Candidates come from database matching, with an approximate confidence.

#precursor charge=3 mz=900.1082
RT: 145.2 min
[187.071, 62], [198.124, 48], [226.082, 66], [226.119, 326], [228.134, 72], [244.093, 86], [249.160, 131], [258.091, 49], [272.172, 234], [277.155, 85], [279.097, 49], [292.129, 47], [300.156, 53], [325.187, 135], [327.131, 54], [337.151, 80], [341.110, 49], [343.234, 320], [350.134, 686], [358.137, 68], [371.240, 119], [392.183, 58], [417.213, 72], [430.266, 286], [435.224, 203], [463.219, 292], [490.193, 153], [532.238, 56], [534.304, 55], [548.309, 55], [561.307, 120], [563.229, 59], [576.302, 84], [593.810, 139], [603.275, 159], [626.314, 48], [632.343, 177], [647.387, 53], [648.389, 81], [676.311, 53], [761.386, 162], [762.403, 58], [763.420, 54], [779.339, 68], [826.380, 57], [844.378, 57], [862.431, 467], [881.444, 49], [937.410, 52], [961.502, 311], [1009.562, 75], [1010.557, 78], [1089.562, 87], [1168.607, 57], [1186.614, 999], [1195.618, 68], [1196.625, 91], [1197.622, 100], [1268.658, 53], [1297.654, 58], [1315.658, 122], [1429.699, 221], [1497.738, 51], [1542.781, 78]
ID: ADYIISAFGSMLNEPQVTEAMSPVK
Reliability: almost certain
PTMs: none | Formula: C119H188N28O39S2 | Calculated mass: 2697.3030 Da | Explained intensity: 73% | Bond coverage: 17 of 24 | Protein: Dihydropyrimidine dehydrogenase [NADP(+)] (dpydb, A0A8C4DAH5) | Residues whose order the peaks leave open: A1-D2, S6-F8, G9-M11, P23-K25
Fragment assignments:
[187.071, 62] [b2], [198.124, 48] [internal-PQ-CO], [226.082, 66] [internal-NE-H2O], [226.119, 326] [internal-PQ], [228.134, 72] [internal-LN], [244.093, 86] [internal-NE], [249.160, 131] [internal-YI-CO], [258.091, 49] [?], [272.172, 234] [?], [277.155, 85] [internal-YI], [279.097, 49] [internal-DY], [292.129, 47] [internal-FGS], [300.156, 53] [?], [325.187, 135] [internal-PQV], [327.131, 54] [?], [337.151, 80] [?], [341.110, 49] [?], [343.234, 320] [y3], [350.134, 686] [b3], [358.137, 68] [?], [371.240, 119] [?], [392.183, 58] [internal-DYI], [417.213, 72] [?], [430.266, 286] [y4], [435.224, 203] [a4], [463.219, 292] [b4], [490.193, 153] [?], [532.238, 56] [?], [534.304, 55] [?], [548.309, 55] [a5], [561.307, 120] [y5], [563.229, 59] [?], [576.302, 84] [b5], [593.810, 139] [y11²⁺], [603.275, 159] [?], [626.314, 48] [internal-PQVTEA], [632.343, 177] [y6], [647.387, 53] [?], [648.389, 81] [?], [676.311, 53] [?], [761.386, 162] [y7], [762.403, 58] [?], [763.420, 54] [?], [779.339, 68] [?], [826.380, 57] [?], [844.378, 57] [?], [862.431, 467] [y8], [881.444, 49] [b8], [937.410, 52] [?], [961.502, 311] [y9], [1009.562, 75] [?], [1010.557, 78] [?], [1089.562, 87] [y10], [1168.607, 57] [y11-H2O], [1186.614, 999] [y11], [1195.618, 68] [?], [1196.625, 91] [?], [1197.622, 100] [?], [1268.658, 53] [?], [1297.654, 58] [y12-H2O], [1315.658, 122] [y12], [1429.699, 221] [y13], [1497.738, 51] [?], [1542.781, 78] [y14]

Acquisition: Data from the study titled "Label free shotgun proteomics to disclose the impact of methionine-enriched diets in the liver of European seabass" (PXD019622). organism=Dicentrarchus labrax. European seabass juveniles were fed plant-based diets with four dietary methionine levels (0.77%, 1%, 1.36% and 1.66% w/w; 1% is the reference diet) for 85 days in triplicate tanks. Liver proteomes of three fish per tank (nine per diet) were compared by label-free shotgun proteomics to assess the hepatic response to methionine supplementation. Sample conditions: material: liver; time: 85 days of feeding. Digestion of the proteins employed trypsin. What were the spectra measured on? Q Exactive.